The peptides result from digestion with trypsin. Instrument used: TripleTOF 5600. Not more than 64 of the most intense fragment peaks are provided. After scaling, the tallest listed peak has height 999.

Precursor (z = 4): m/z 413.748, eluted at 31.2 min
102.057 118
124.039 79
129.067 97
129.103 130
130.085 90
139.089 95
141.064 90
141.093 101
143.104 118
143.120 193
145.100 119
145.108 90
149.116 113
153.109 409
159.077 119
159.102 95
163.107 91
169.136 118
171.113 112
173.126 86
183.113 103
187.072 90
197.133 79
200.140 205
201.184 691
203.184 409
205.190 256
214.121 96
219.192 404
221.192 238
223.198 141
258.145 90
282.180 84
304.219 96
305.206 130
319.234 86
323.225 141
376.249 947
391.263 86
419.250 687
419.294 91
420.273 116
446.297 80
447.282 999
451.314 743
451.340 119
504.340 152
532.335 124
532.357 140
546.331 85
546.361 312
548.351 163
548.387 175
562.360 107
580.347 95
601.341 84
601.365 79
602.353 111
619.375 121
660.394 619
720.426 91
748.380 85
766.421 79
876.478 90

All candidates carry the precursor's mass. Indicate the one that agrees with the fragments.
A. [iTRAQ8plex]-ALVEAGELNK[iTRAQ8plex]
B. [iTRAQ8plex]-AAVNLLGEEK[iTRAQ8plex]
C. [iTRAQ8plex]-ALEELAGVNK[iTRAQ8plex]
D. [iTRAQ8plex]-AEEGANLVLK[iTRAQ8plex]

B, namely [iTRAQ8plex]-AAVNLLGEEK[iTRAQ8plex]. Matched ions (b and y): 2 for A, 6 for B, 2 for C and 2 for D.

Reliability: firm, 99%
Fragment annotation:
451.31  y1 +K[iTRAQ8plex]
580.35  y2 +E
766.42  y4 +GE
376.25  b1 +[iTRAQ8plex]-A
447.28  b2 +A
546.36  b3 +V
660.39  b4 +N
562.36  y2-H2O
419.29  a2